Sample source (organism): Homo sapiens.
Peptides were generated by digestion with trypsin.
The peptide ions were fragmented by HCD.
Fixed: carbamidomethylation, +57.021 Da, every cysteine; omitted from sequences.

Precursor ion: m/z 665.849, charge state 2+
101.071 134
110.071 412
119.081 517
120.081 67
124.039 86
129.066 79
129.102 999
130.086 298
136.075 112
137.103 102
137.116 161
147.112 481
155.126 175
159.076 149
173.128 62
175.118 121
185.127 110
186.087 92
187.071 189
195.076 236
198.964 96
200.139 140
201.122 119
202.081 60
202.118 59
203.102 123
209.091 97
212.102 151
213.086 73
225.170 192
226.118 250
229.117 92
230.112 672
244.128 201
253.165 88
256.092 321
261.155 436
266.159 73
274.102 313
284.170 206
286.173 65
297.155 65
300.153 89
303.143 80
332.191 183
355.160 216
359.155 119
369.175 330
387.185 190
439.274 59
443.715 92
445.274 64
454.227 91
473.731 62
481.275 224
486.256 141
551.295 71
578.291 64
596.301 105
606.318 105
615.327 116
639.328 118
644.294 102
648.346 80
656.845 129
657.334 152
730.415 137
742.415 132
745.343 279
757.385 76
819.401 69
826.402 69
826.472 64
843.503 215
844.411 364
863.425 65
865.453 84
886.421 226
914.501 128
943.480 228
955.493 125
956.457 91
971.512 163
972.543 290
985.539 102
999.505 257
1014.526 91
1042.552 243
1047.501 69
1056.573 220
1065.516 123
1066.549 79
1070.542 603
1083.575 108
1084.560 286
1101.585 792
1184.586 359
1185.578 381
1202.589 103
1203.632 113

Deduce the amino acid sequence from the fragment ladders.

The precursor m/z of 665.849 at charge 2+ translates to a neutral mass of 1329.683 Da.

Stepping through the y ions from the C-terminus, beginning from water plus a proton (19.018):
y1 147.112: +128.094 = K
y2 261.155: +114.043 = N
y3 332.191: +71.036 = A
y4 445.274: +113.083 = L/I
y6 730.415: +285.141 = a gap that fits E + R, or V + W (order open)
y7 843.503: +113.088 = L/I
y8 972.543: +129.040 = E
y9 1101.585: +129.042 = E
The gap from the last y ion to the whole peptide (MH+) is 229.11, which corresponds to a gap that fits Q + T (order open)

Start at 1.007 (a proton) and follow the b series from the N-terminus:
b2 230.112: +229.105 = a gap that fits Q + T (order open)
b3 359.155: +129.043 = E
b ion 757.385: +398.230 = a stretch of undetermined residues
b ion 886.421: +129.036 = E
b ion 999.505: +113.084 = L/I
b ion 1070.542: +71.037 = A
b ion 1184.586: +114.044 = N
Spacing between the final b ion and MH+ minus water: 128.09 = K

Between the cleavages of b 757.385 and y 730.415, by the precursor mass: 156.10 = R

Putting the steps together: <229.105>EELRELANK. This is not a full sequence. Mass does not tell L from I, so L stands for either.

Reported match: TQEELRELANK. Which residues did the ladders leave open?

229.105 = TQ (calculated 229.106)
Calculated mass 1329.689 Da; observed 1329.683 Da.

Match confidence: 99%
Ion assignments: 101.07 -> immonium Q | 129.10 -> y(1)-H2O | 130.09 -> y(1)-NH3 | 147.11 -> y(1) | 202.12 -> a(2) | 212.10 -> b(2)-H2O | 213.09 -> b(2)-NH3 | 230.11 -> b(2) | 244.13 -> y(2)-NH3 | 261.16 -> y(2) | 332.19 -> y(3) | 359.16 -> b(3) | 443.72 -> b(7)++ | 445.27 -> y(4) | 551.30 -> y(9)++ | 606.32 -> y(10)-H2O++ | 615.33 -> y(10)++ | 656.85 -> parent-H2O++ | 657.33 -> parent-NH3++ | 730.42 -> y(6) | 757.39 -> b(6) | 826.47 -> y(7)-NH3 | 843.50 -> y(7) | 886.42 -> b(7) | 971.51 -> a(8) | 972.54 -> y(8) | 999.51 -> b(8) | 1042.55 -> a(9) | 1070.54 -> b(9) | 1083.58 -> y(9)-H2O | 1084.56 -> y(9)-NH3 | 1101.59 -> y(9) | 1184.59 -> b(10)